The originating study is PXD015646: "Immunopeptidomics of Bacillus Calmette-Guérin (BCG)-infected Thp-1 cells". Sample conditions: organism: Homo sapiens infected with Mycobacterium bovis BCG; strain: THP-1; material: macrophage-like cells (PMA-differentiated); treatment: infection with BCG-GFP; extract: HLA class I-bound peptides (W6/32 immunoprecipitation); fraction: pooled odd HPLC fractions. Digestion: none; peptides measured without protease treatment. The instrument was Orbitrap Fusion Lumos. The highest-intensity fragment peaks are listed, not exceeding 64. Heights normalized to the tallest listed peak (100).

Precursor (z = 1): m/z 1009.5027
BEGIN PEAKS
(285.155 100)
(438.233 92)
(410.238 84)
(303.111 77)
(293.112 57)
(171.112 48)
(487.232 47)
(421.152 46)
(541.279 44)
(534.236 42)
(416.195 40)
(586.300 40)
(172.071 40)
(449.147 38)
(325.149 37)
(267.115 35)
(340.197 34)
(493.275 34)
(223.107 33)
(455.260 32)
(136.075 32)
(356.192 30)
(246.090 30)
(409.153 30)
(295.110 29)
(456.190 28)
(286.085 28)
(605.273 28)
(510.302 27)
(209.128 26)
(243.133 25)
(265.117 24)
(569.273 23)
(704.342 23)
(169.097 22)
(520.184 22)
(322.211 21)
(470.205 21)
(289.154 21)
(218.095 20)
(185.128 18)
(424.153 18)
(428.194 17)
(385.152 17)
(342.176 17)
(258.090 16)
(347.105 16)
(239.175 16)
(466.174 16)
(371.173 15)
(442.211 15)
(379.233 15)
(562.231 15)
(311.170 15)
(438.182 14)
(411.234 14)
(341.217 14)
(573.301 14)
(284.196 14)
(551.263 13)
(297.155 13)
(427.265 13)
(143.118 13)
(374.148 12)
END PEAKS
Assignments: imm Y = 136.08, a2+ = 143.12, b2+ = 171.11, y2-H2O+ = 243.13, b3+ = 284.20, b4+ = 341.22, a5+ = 427.27, b5-NH3+ = 438.23, b5+ = 455.26, b6-NH3+ = 569.27, b6+ = 586.30
Candidates, best first:
1) VALGNMYEL [0.95]
Modified residues: none
Bonds covered: 5 of 8
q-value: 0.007
Precursor neutral mass: 1008.495 Da
Order not fixed by the main ion series: V1-A2, Y7-L9